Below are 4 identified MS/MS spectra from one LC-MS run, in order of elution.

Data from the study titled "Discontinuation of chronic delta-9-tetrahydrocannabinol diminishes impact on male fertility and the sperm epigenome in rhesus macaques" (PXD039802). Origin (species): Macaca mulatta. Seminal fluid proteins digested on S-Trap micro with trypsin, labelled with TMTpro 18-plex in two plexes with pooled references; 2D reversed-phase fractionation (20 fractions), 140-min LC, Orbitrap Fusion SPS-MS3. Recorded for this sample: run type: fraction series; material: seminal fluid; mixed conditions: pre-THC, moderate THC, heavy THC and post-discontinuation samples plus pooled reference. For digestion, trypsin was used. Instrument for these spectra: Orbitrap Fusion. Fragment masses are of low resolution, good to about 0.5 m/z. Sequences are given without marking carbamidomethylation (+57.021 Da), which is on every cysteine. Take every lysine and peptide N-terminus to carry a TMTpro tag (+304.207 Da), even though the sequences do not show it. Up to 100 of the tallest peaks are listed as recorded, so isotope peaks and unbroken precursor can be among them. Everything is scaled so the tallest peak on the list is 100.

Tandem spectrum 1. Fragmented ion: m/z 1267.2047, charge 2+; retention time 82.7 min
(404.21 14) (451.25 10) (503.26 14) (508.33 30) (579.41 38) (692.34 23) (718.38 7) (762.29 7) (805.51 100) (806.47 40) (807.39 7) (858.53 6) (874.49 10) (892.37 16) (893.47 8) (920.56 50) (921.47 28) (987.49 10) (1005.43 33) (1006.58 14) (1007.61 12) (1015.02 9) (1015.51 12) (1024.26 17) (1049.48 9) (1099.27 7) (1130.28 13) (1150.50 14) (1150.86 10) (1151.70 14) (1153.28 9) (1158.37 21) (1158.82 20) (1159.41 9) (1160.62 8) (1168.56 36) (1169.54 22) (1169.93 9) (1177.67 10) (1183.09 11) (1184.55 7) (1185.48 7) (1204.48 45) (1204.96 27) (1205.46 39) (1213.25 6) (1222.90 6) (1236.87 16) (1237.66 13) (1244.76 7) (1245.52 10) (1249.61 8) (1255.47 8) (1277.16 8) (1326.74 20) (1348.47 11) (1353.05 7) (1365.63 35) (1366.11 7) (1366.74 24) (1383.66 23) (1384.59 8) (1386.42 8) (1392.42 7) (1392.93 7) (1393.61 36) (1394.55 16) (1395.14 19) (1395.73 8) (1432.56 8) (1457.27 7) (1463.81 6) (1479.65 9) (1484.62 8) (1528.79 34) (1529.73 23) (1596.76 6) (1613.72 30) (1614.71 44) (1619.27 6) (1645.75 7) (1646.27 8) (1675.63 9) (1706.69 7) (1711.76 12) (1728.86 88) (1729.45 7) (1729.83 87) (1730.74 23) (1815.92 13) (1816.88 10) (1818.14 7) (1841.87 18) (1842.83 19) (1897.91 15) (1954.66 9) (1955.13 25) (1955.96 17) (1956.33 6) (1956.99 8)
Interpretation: VVSQSSIYSQTEN[+0.9840]LIAGK [high]
Ions assigned: 451.25 y1 | 508.33 y2 | 579.41 y3 | 692.34 y4 | 920.56 y6 | 1049.48 y7 | 1365.63 y10 | 1528.79 y11 | 1728.86 y13 | 1815.92 y14 | 404.21 b1 | 503.26 b2 | 718.38 b4 | 892.37 b6 | 1005.43 b7 | 1168.56 b8 | 1255.47 b9 | 1383.66 b10 | 1484.62 b11 | 1613.72 b12 | 1841.87 b14 | 1955.13 b15 | 874.49 b6-H2O | 987.49 b7-H2O | 1151.70 b8-NH3 | 1596.76 b12-NH3 | 805.51 y5 or b5 | 1150.50 y8 or b8-H2O | 1711.76 b13-NH3 or y13-NH3 | 893.47 b6 isotope | 921.47 y6 isotope | 1006.58 b7 isotope | 1169.54 b8 isotope | 1384.59 b10 isotope | 1529.73 y11 isotope | 1816.88 y14 isotope | 1842.83 b14 isotope | 1955.96 b15 isotope

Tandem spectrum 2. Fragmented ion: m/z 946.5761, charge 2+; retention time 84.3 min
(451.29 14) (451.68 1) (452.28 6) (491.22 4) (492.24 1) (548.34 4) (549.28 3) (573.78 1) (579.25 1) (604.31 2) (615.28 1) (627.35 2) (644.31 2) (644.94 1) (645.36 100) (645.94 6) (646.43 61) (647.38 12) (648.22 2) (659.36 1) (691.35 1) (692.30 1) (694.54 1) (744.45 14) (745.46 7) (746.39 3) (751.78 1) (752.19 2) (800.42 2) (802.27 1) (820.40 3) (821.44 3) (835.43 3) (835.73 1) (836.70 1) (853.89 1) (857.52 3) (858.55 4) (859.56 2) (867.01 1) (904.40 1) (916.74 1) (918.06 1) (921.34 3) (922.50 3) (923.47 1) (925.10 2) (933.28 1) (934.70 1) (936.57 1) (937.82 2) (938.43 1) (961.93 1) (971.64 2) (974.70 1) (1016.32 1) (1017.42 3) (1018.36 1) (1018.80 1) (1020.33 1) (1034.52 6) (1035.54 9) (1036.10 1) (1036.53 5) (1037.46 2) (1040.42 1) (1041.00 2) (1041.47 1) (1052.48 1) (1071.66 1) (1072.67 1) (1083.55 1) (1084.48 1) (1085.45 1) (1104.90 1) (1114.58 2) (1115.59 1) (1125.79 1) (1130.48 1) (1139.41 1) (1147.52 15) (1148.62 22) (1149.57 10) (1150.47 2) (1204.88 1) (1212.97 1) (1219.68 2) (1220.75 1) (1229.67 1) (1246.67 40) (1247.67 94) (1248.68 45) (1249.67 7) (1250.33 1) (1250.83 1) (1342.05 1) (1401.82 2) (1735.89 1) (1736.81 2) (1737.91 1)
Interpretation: ADLSETIIVPPK picked at isotope +1 [very high]
Ions assigned: 451.29 y1 | 548.34 y2 | 645.36 y3 | 744.45 y4 | 857.52 y5 | 491.22 b2 | 604.31 b3 | 820.40 b5 | 921.34 b6 | 1034.52 b7 | 1147.52 b8 | 1246.67 b9 | 627.35 y3-H2O | 492.24 b2 isotope | 745.46 y4 isotope

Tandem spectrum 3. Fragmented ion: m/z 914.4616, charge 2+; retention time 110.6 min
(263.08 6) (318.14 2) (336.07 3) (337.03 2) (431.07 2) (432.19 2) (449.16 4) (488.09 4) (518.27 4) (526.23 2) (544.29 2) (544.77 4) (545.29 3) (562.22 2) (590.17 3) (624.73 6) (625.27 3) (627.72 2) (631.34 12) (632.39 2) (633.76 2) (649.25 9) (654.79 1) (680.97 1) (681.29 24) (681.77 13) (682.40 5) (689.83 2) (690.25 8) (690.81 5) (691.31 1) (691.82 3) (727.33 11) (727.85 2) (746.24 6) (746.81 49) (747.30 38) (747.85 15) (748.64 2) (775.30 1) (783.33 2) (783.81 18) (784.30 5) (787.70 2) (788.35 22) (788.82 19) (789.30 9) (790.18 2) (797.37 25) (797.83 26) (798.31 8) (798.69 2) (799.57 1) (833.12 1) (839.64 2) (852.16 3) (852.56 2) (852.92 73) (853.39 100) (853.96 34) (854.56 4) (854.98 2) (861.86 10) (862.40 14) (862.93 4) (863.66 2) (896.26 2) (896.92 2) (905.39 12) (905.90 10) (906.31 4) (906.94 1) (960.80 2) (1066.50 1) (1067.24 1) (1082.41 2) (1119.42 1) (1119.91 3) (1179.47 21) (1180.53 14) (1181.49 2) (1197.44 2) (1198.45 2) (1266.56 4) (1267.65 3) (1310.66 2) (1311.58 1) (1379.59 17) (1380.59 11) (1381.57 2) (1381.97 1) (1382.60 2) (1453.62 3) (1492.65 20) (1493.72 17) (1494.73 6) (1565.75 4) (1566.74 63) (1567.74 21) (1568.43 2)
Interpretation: NVLDCCISLLTES [high]
Ions assigned: 336.07 y3 | 449.16 y4 | 562.22 y5 | 649.25 y6 | 1082.41 y9 | 1197.44 y10 | 518.27 b2 | 631.34 b3 | 746.24 b4 | 1179.47 b7 | 1266.56 b8 | 1379.59 b9 | 1492.65 b10 | 544.29 y5-H2O | 1565.75 a11 | 905.39 precursor-H2O++ | 632.39 b3 isotope | 1180.53 b7 isotope | 1267.65 b8 isotope | 1380.59 b9 isotope | 1493.72 b10 isotope

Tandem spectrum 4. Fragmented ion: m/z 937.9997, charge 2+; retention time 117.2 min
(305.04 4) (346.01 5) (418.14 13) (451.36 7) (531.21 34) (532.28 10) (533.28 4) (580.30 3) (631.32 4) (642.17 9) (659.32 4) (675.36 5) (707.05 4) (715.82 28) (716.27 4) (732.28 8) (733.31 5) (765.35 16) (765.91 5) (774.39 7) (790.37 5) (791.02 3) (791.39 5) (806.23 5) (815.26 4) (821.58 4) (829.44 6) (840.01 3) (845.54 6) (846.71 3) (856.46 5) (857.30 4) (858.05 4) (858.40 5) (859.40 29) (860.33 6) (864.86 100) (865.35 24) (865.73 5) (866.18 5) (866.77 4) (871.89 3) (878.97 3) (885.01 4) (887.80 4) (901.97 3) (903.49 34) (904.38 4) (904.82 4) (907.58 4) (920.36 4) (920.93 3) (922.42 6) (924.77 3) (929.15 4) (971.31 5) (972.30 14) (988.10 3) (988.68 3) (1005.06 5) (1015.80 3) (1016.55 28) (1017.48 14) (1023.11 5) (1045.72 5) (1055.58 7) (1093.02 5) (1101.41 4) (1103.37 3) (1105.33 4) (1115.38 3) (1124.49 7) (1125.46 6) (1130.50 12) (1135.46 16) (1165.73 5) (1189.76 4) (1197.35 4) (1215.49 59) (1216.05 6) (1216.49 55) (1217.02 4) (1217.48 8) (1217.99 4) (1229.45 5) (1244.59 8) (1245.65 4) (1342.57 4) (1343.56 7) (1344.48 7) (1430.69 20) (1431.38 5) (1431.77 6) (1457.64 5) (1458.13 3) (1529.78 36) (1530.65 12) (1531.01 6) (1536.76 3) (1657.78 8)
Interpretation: LDLQEINNWVQAQ [very high]
Ions assigned: 346.01 y3 | 631.32 y5 | 859.40 y7 | 972.30 y8 | 1101.41 y9 | 1229.45 y10 | 1342.57 y11 | 1457.64 y12 | 418.14 b1 | 533.28 b2 | 774.39 b4 | 903.49 b5 | 1016.55 b6 | 1130.50 b7 | 1244.59 b8 | 1430.69 b9 | 1529.78 b10 | 1657.78 b11 | 860.33 y7 isotope | 904.38 b5 isotope | 1017.48 b6 isotope | 1245.65 b8 isotope | 1530.65 b10 isotope